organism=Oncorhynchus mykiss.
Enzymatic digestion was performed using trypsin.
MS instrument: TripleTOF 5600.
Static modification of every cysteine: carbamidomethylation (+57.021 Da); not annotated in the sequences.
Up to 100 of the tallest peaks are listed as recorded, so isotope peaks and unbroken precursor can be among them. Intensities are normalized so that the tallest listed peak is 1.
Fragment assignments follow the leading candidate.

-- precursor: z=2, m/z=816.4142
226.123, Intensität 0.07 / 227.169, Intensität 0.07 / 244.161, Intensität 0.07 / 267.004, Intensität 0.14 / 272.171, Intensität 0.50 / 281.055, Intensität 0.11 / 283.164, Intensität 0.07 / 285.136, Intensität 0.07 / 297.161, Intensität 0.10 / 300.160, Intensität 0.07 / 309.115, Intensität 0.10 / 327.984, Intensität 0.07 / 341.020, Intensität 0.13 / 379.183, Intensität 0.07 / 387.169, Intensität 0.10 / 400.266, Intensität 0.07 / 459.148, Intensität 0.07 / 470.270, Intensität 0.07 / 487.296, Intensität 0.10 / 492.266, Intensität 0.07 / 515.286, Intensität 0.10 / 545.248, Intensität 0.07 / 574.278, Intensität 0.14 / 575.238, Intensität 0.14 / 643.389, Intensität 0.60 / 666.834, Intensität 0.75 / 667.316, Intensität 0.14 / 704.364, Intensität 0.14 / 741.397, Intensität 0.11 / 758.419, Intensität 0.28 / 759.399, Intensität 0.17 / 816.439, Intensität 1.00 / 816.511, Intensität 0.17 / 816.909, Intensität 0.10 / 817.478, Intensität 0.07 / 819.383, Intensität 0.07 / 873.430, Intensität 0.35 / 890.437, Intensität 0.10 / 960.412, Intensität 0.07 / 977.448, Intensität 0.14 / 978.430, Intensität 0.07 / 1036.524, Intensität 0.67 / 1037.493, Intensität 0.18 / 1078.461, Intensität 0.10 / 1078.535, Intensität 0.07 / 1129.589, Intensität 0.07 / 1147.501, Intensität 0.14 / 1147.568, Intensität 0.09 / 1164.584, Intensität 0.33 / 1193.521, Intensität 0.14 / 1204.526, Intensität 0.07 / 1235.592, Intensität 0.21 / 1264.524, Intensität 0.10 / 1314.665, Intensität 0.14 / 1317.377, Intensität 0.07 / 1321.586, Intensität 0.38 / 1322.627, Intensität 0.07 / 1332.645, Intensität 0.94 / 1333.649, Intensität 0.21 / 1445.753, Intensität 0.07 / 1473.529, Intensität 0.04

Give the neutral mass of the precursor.
The expression (m/z − 1.00728) × 2 evaluates to 1630.814 Da.

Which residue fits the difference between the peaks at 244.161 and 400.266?
gap=156.105; residue=arginine (R); residue mass=156.101

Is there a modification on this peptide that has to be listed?
None.

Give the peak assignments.
1332.65 (y12), 666.83 (y12 2+), 1036.52 (y9), 643.39 (y6), 272.17 (a2), 873.43 (y8), 1164.58 (y10), 758.42 (y7), 1333.65 (y12 13C), 1235.59 (y11), 574.28 (y10-NH3 2+), 1314.67 (y12-H2O), 741.40 (y7-NH3), 487.30 (y4), 244.16 (y2), 400.27 (y3), 470.27 (y4-NH3), 1445.75 (y13)

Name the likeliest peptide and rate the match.
WLPAQYDDGVSRPK
Reliability: 99%
Other possibilities: none